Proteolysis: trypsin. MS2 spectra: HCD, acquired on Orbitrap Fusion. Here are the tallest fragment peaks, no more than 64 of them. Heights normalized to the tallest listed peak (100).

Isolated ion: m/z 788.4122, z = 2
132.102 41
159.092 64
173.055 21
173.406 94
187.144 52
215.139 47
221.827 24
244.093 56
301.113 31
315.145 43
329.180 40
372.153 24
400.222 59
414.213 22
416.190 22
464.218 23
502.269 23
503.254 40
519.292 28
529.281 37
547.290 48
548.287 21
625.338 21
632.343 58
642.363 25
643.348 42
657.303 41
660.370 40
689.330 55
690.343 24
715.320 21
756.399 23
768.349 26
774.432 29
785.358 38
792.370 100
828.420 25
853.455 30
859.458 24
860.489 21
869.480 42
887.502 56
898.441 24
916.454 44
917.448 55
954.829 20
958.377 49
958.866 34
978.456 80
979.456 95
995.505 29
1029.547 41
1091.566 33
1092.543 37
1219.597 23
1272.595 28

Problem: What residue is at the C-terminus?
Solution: Residue: leucine or isoleucine (L/I).

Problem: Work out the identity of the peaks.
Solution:
132.102: y1 +L
503.254: y5
689.330: y6 +W
916.454: y9 +GGL
1029.547: y10 +L
215.139: b2 +TL
329.180: b3 +N
400.222: b4 +A
547.290: b5 +F
660.370: b6 +L
887.502: b9 +GGL
898.441: y9-H2O
529.281: b5-H2O
642.363: b6-H2O
643.348: b6-NH3
756.399: b8-H2O
869.480: b9-H2O
187.144: a2
519.292: a5
244.093: DGA internal
301.113: QDG internal
372.153: QDGA internal
414.213: GGLW internal
159.092: Imm-W

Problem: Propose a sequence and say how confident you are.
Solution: TLNAFLGGLWQDGAL
Probability correct: 99%
Other possibilities: none

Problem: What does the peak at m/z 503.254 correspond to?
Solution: That's y5 at m/z 503.254, in other words the last 5 residues (QDGAL), charge 1+.